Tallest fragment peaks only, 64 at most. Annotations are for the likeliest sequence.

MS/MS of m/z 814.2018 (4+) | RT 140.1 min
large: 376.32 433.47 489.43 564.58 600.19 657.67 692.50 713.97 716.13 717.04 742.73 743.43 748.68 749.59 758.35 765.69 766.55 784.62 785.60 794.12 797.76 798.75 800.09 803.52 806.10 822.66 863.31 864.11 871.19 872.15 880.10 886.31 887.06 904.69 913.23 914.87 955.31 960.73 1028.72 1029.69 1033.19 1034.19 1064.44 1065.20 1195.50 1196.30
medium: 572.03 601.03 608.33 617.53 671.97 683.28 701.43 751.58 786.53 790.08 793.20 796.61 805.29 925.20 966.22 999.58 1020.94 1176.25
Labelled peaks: y1+ 376.32 | y4+ 904.69 | y8++ 713.97 | y11++ 863.31 | y14++ 1020.94 | y15++ 1064.44 | y17++ 1195.50 | b3++ 433.47 | b5++ 564.58 | b8++ 716.13 | b9++ 765.69 | b11++ 886.31 | b12++ 914.87 | b14++ 1028.72
Best candidate: [TMT6plex]-K[TMT6plex]YDFDSSEVLQGLDFFGNK[TMT6plex]K[TMT6plex]
Estimated probability: 0.99
Formula: C139[13C]16H237N29[15N]4O42
Theoretical neutral mass: 3252.7842 Da
Precursor error: -1.9 ppm
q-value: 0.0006
Protein match: Probable ATP-dependent RNA helicase DDX52 (DDX52, Q9Y2R4)
Residues: 34-53
Taxon: Homo sapiens

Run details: Sample: Homo sapiens. Enzymatic digestion was performed using trypsin. Fragmentation: CID; instrument: Orbitrap Fusion Lumos. Expect fragment mass errors of up to 0.5 m/z.